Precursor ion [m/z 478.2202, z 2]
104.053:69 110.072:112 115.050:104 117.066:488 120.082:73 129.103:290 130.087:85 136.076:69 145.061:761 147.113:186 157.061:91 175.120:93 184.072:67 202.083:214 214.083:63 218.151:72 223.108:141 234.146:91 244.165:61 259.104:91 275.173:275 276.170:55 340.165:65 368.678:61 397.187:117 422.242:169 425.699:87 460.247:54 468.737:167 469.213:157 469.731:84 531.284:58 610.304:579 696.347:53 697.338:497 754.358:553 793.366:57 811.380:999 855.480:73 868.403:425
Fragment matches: 147.113: y1; 218.151: y2; 275.173: y3; 422.242: y4; 610.304: y6; 697.338: y7; 754.358: y8; 811.380: y9; 868.403: y10; 145.061: b2; 202.083: b3; 259.104: b4; 129.103: y1-H2O; 130.087: y1-NH3; 340.165: y7-H2O 2+; 368.678: y8-H2O 2+; 793.366: y9-H2O; 397.187: y9-H2O 2+; 425.699: y10-H2O 2+; 184.072: b3-H2O; 117.066: a2; 469.213: precursor-H2O 2+; 115.050: int(GG); 104.053: imm M; 120.082: imm F
Candidate: SGGGSMGFGAK 0.99
Formula: C39H62N12O14S | Bonds covered: 9 of 10 | Protein match: ATP-dependent Clp protease ATP-binding subunit ClpX (clpX, Q72CE7) | Position in protein: 260-270 | Taxon: Nitratidesulfovibrio vulgaris

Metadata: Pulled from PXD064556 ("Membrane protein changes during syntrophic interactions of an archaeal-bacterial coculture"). Species listed for the study: Nitratidesulfovibrio vulgaris str. Hildenborough and Methanococcus maripaludis S2. Proteins were digested with trypsin. MS2 spectra: HCD, acquired on Orbitrap Exploris 480.